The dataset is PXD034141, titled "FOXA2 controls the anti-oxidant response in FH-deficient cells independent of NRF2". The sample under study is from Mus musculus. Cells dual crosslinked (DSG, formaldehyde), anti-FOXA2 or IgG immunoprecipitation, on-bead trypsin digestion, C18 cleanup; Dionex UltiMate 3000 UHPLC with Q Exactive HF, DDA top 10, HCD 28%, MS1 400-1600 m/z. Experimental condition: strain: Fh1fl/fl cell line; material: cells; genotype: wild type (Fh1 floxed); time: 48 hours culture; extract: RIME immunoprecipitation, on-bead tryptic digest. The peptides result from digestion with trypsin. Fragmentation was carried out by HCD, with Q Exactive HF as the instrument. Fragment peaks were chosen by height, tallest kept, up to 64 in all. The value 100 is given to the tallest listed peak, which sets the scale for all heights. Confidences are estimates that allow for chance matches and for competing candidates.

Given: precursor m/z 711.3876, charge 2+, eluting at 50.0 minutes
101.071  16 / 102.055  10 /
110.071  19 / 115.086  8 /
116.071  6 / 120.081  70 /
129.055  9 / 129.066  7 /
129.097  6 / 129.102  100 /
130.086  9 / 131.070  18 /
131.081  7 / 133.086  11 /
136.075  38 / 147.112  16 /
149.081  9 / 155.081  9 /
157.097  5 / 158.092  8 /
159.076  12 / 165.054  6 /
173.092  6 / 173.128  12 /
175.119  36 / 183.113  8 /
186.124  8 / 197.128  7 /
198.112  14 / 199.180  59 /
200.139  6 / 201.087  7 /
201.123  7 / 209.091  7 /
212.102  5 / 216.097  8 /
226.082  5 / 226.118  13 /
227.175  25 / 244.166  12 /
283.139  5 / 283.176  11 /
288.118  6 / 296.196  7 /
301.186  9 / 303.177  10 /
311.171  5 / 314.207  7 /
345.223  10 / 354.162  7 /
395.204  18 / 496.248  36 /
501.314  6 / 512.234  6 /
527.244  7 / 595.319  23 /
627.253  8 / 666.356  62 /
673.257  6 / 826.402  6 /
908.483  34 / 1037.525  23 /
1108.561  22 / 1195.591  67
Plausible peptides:
1. LLSAEK(gg)AVTGYR 90%
PTMs: a diglycine remnant of ubiquitin on K6 | Molecular formula: C62H104N18O20 | Precursor mass error: -4.8 ppm | Intensity explained: 52% | Bond coverage: 9 of 11 | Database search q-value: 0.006 | Observed mass: 1420.761 Da
Peak assignments: y1 175.119, y3 395.204, y4 496.248, y5 595.319, y6 666.356, y7 908.483, y8 1037.525, y9 1108.561, y10 1195.591, b2 227.175, b3 314.207, y1-17 158.092, b3-18 296.196, a2 199.180, SA-28 internal 131.081, SA internal 159.076, AE-28 internal 173.092, LS-28 internal 173.128, LS-18 internal 183.113, AE internal 201.087, LS internal 201.123, SAE internal 288.118, Imm-E 102.055, Imm-Y 136.075